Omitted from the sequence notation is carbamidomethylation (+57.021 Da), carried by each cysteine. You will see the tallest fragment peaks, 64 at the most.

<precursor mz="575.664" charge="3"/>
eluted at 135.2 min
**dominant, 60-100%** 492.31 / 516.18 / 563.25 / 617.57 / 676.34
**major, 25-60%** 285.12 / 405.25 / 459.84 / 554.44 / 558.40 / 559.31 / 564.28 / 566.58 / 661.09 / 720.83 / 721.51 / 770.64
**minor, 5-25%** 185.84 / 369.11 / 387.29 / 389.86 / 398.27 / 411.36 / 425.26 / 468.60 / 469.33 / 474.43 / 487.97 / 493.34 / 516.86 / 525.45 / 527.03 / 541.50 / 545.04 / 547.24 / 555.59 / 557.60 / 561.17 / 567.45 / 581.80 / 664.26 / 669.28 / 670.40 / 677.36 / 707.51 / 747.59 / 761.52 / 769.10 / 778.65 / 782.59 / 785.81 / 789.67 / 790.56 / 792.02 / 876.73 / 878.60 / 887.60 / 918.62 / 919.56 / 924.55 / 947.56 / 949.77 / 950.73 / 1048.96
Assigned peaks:
* 405.25 = y3
* 492.31 = y4
* 563.25 = y5
* 676.34 = y6
* 947.56 = y9
* 474.43 = y9(2+)
* 566.58 = y11(2+)
* 720.83 = y14(2+)
* 770.64 = y15(2+)
* 285.12 = b3
* 398.27 = b4
* 707.51 = b7
* 389.86 = b8(2+)
* 425.26 = b9(2+)
* 525.45 = b11(2+)
* 581.80 = b12(2+)
* 617.57 = b13(2+)
* 661.09 = b14(2+)
* 459.84 = b10-H2O(2+)
* 493.34 = y4 iso1
* 564.28 = y5 iso1
* 677.36 = y6 iso1
Sequence: NAVLPVIAASLLASEEK (secure, 99%)
Elemental formula: C77H133N19O25 | Calculated monoisotopic mass: 1723.9720 Da | Cleavages seen: 11 of 16 | Protein: UDP-N-acetylglucosamine 1-carboxyvinyltransferase 1 (murAA, P70965) | Species: Bacillus subtilis | Residues whose order the peaks leave open: N1-A2, P5-V6, S10-L11, E15-K17

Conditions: Organism: Bacillus subtilis subsp. subtilis str. 168. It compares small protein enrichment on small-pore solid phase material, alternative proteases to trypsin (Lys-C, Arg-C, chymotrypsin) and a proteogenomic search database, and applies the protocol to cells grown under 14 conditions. Cleaved with trypsin. Peptides were fragmented with CID. Fragment masses are of low resolution, good to about 0.5 m/z.